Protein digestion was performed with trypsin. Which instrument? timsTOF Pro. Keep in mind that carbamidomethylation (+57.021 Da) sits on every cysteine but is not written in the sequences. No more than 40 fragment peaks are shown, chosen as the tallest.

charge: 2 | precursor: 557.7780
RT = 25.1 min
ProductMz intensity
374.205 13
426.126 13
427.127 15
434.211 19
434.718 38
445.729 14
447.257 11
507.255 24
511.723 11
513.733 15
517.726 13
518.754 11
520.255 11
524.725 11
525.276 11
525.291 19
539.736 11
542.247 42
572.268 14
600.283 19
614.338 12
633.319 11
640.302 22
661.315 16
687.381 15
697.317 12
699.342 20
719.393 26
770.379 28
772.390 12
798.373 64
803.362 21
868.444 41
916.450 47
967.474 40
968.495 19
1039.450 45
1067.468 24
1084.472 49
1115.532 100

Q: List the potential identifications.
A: TPLYDAHVAAG
Estimated probability: 0.99
Other contenders: none

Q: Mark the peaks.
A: 525.276 = y6, 640.302 = y7, 803.362 = y8, 916.450 = y9, 507.255 = y10++, 661.315 = b6, 798.373 = b7, 520.255 = b10++, 572.268 = b5-H2O, 633.319 = a6, 770.379 = a7, 374.205 = internal PLY

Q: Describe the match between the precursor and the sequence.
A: Using the theoretical m/z of 557.7800, one obtains an error of -3.6 ppm.

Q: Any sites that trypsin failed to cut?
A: None were missed.

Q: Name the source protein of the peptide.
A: aminomethyltransferase (gcvT, A0A0H3CD57), residues 14 to 24.

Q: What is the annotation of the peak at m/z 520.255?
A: m/z 520.255 is labelled b10++, which refers to the first 10 residues (TPLYDAHVAA), charge 2+.